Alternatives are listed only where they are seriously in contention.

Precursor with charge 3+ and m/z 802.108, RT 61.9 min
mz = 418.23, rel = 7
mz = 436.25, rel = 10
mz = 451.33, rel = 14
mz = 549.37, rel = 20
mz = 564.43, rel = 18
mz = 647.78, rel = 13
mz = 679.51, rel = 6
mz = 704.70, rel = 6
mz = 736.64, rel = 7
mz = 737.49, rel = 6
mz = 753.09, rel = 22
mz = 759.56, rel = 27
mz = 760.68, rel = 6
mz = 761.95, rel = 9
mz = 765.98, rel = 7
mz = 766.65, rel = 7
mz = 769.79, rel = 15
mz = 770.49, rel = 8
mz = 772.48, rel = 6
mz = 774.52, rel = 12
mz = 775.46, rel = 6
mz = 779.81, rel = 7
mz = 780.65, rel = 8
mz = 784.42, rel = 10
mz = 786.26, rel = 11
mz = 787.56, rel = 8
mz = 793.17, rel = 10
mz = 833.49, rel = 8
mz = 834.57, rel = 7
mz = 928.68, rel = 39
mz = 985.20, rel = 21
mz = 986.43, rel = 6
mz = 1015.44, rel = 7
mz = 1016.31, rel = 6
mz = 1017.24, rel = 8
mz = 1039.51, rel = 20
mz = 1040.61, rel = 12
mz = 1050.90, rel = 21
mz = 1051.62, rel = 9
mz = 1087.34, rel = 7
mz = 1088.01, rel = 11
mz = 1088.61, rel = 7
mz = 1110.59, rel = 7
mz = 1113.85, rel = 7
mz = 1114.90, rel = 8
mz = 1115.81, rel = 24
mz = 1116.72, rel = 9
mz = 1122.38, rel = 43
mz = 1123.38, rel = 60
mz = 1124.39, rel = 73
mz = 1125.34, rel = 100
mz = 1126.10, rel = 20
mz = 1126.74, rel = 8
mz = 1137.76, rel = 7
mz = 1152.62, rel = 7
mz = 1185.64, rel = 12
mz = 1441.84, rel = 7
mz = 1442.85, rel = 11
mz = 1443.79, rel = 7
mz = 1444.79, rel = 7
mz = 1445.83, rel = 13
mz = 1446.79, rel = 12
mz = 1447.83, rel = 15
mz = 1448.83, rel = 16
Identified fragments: 647.78: y_8++ | 786.26: y_10++ +FE | 928.68: y_13++ +PST | 985.20: y_14++ +L | 436.25: b_1 +(tmtpro)-M | 549.37: b_2 +L | 1110.59: b_7 | 770.49: b_11++ | 1050.90: b_13++ +K(tmtpro)E | 1115.81: b_14++ +E
Hits:
- (tmtpro)-MLPSTFETQSLK(tmtpro)EER (more likely than not)
Observed mass: 2403.302 Da

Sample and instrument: The sample analysed here came from Homo sapiens. Sample conditions: material: retina (macular punch inferior to fovea); mixed in multiplex: post-mortem interval 12 h and 18 h, 7 donors; fraction: high pH fraction 30% acetonitrile. Enzymatic digestion was performed using trypsin. Measured on Orbitrap Eclipse (CID). Expect fragment mass errors of up to 0.5 m/z.